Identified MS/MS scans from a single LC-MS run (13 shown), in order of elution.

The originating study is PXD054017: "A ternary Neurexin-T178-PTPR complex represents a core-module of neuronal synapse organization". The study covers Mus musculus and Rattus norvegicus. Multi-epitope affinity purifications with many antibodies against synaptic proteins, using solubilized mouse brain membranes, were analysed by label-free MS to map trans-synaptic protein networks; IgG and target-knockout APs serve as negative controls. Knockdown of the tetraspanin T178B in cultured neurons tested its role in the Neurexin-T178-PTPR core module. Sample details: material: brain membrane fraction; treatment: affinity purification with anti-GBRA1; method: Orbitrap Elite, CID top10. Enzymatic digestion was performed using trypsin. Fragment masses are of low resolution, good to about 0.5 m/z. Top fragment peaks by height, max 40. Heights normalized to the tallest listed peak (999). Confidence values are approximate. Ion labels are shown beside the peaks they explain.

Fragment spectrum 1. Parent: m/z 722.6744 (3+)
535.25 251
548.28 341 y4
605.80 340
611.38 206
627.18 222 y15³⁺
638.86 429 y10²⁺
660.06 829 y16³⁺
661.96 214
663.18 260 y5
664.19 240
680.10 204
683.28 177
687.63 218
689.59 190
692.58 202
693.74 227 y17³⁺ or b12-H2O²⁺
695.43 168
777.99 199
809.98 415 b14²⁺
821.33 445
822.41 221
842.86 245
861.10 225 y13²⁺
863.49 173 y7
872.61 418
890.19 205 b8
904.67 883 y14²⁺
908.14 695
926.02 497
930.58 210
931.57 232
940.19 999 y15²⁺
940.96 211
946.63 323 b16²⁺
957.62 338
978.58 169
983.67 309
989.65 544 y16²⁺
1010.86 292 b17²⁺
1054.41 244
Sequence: STVASC[+57.0215]M[+15.9949]HRQETVDC[+57.0215]LKK (prob. 99%)
Formula: C86H148N28O31S3; Precursor mass error: -0.6 ppm; Neutral mass: 2165.001 Da; Order not fixed by the main ion series: S1-T2, C6-H8, R9-E11, T12-V13, C15-L16

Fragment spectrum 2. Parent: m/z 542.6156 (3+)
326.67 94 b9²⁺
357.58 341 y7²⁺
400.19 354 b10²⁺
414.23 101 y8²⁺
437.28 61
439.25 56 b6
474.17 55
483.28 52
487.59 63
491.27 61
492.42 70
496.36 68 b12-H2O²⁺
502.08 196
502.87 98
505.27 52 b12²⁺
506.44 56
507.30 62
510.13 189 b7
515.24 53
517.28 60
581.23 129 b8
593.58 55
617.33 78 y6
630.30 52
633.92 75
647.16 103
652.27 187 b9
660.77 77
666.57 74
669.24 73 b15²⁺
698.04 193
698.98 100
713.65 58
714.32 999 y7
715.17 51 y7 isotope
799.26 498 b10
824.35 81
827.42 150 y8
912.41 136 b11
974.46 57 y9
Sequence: PGAAAAAAAM[+15.9949]LPAQEAAK (prob. 90%)
Formula: C69H116N20O23S; Precursor mass error: +0.4 ppm; Protein's organism: Mus musculus; Neutral mass: 1624.825 Da; Order not fixed by the main ion series: P1-A6, A13-E15, A16-K18

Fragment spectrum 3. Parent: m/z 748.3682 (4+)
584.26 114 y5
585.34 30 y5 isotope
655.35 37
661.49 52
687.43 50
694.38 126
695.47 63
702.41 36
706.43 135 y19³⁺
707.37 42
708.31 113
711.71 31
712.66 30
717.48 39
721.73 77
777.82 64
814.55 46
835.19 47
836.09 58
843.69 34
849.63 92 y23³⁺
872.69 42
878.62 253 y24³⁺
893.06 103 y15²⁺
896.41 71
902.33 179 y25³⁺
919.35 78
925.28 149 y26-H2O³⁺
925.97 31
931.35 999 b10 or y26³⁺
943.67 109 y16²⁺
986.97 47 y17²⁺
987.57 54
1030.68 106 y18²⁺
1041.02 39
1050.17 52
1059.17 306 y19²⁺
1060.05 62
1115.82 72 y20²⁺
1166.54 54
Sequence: AQSASSQTLGSSTDC[+57.0215]STPREELLPSKPR (prob. 99%)
Formula: C121H204N38O48S; Precursor mass error: +0.9 ppm; Protein's organism: Mus musculus; Neutral mass: 2989.444 Da; Order not fixed by the main ion series: A1-S3, S6-T8, D14-L23, P24-R28

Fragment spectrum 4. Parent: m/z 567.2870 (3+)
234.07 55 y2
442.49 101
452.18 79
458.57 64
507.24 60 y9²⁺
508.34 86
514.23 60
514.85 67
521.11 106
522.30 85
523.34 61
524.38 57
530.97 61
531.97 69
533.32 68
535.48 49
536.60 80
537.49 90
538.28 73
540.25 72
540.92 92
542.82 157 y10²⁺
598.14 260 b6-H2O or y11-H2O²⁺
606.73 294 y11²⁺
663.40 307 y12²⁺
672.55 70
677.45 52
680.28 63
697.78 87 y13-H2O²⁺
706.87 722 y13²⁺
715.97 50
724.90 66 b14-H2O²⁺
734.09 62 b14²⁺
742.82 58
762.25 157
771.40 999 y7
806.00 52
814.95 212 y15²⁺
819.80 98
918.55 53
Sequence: ASESLQAEIVVHSDSK (prob. 99%)
Formula: C71H118N20O28; Precursor mass error: -1.9 ppm; Protein's organism: Mus musculus; Neutral mass: 1698.839 Da; Order not fixed by the main ion series: S2-E3, E8-I9, V10-D14, S15-K16

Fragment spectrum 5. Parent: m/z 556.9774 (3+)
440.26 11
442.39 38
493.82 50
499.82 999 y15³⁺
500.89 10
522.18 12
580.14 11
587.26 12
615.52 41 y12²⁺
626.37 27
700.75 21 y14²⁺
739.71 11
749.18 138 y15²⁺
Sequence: GDPGLATIAKSATIEPK (prob. 90%)
Formula: C73H125N19O25; Precursor mass error: +0.6 ppm; Protein's organism: Mus musculus; Neutral mass: 1667.910 Da; Order not fixed by the main ion series: G1-D2, G4-L5, A6-K17

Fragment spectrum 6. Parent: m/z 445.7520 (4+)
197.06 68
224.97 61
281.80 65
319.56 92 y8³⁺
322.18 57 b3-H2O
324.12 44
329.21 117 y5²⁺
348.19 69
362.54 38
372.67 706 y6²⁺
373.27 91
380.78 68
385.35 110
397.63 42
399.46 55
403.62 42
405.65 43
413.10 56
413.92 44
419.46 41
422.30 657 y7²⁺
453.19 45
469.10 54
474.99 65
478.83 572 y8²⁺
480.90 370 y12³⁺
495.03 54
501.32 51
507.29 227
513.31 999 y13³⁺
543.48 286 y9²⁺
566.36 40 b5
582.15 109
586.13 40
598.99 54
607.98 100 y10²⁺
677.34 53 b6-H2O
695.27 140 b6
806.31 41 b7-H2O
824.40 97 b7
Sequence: ELPPEEELVSLQLKR (prob. 99%)
Formula: C79H134N20O26; Precursor mass error: +0.6 ppm; Neutral mass: 1778.979 Da; Order not fixed by the main ion series: E1-L2, P4-E5, L11-R15

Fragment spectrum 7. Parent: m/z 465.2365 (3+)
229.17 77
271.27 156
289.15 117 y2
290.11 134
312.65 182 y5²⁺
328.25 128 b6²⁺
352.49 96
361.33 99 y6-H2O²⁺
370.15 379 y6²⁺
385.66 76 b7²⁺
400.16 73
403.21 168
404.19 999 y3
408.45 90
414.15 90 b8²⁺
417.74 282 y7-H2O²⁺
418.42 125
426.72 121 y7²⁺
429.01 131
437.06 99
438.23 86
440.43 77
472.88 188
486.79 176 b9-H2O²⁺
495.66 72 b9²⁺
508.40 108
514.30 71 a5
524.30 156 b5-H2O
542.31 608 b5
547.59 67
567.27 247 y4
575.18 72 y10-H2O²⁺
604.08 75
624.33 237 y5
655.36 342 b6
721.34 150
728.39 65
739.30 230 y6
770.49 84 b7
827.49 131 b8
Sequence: ILDSLLDGYDNR (prob. 99%)
Formula: C60H96N16O22; Precursor mass error: -0.6 ppm; Neutral mass: 1392.688 Da; Order not fixed by the main ion series: I1-L5, N11-R12

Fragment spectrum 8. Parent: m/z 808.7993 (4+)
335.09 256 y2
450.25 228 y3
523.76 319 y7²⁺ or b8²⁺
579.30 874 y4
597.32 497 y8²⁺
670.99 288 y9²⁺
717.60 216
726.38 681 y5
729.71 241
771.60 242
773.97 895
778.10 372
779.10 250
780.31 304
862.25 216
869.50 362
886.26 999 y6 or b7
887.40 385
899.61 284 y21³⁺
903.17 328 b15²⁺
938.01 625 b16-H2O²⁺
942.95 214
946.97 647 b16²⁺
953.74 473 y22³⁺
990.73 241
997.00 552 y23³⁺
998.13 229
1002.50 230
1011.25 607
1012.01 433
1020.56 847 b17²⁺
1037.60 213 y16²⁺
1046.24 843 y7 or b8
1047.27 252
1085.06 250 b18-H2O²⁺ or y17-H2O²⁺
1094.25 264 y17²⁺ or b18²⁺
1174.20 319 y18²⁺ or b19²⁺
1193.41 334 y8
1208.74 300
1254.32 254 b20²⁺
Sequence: DEEYGYEC[+57.0215]LDGKDC[+57.0215]ASFFC[+57.0215]C[+57.0215]FEDC[+57.0215]R (prob. 99%)
Formula: C134H186N34O50S5; Precursor mass error: +0.6 ppm; Neutral mass: 3231.168 Da; Order not fixed by the main ion series: D1-E2, G5-L9, D10-A15, F18-C20, C24-R25

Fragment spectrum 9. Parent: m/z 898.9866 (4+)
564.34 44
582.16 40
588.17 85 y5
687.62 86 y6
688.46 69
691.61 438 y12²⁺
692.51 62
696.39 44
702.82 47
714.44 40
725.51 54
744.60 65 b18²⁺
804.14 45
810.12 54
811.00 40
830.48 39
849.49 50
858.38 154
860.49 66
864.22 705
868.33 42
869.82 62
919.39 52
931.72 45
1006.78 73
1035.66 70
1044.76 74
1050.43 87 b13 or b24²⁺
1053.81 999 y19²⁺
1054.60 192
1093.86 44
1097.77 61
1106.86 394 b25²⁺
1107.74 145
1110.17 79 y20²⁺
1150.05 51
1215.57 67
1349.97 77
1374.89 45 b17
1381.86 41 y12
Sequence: LSPPGGSGSGVPGGGPLLPTAGRELPPEEELVSLQLK (prob. 90%)
Formula: C159H262N42O52; Precursor mass error: +0.7 ppm; Neutral mass: 3591.917 Da; Order not fixed by the main ion series: L1-L17, P19-L25, P26-L31, S33-K37

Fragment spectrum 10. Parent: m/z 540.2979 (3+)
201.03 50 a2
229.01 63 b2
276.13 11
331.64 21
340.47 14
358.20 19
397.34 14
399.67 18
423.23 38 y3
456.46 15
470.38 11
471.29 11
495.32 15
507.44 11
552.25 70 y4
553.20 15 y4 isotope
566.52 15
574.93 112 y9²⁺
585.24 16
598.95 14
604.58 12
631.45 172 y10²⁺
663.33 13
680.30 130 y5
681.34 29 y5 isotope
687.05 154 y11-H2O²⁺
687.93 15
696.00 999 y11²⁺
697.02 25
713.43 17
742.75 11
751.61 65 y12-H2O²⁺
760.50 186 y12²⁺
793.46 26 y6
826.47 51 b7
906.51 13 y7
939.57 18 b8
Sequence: VEELNKLIQEFTR (prob. 99%)
Formula: C72H119N19O23; Precursor mass error: -0.5 ppm; Neutral mass: 1617.872 Da; Order not fixed by the main ion series: N5-K6, F11-R13

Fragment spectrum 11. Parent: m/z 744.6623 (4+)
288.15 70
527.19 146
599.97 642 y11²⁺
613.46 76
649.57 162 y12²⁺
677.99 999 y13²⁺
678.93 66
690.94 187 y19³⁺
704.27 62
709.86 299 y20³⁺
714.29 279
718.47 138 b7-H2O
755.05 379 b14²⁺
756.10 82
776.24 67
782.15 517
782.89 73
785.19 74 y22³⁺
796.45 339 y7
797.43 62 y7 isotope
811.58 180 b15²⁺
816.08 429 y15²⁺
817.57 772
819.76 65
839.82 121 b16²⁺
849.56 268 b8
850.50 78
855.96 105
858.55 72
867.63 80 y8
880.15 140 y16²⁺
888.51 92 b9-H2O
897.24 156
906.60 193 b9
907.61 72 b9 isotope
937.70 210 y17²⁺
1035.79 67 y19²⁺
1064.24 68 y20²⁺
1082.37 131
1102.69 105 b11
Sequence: VPLPSEILGPVDQYLGVPYAAPPIGEKR (prob. 90%)
Formula: C139H219N33O39; Precursor mass error: +1.1 ppm; Neutral mass: 2974.620 Da; Order not fixed by the main ion series: V1-E6, P10-V11, P18-A20, P22-R28

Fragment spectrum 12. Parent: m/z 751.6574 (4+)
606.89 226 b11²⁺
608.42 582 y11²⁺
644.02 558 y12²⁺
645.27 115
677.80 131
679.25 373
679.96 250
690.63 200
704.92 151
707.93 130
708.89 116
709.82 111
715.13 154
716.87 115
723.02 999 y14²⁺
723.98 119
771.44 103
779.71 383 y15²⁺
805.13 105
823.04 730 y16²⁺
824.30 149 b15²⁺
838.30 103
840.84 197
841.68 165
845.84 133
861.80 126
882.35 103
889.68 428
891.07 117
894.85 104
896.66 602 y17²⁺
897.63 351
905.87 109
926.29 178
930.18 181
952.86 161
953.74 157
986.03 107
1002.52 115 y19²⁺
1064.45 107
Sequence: AEMDVRNAIVLFSLSAAGVSQELAISRR (prob. 90%)
Formula: C129H219N39O41S; Precursor mass error: +1.1 ppm; Neutral mass: 3002.600 Da; Order not fixed by the main ion series: A1-I9, V10-L11, G18-R28

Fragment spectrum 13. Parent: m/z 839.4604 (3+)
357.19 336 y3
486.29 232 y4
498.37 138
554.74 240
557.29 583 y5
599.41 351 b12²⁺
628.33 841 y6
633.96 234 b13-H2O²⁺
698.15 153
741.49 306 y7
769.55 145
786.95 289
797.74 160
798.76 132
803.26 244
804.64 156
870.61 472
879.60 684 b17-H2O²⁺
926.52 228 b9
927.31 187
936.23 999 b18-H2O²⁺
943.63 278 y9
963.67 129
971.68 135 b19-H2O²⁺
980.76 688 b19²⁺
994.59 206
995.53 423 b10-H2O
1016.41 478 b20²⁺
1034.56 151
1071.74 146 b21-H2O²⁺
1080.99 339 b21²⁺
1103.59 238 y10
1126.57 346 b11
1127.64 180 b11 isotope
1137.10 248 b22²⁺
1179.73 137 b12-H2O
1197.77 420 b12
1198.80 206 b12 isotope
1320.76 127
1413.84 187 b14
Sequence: VPLGIFSVLSLASEC[+57.0215]TTLAAELPK (prob. 90%)
Formula: C114H190N26O35S; Precursor mass error: -0.6 ppm; Neutral mass: 2515.359 Da; Order not fixed by the main ion series: V1-L9, S10-L11, S13-E14, P23-K24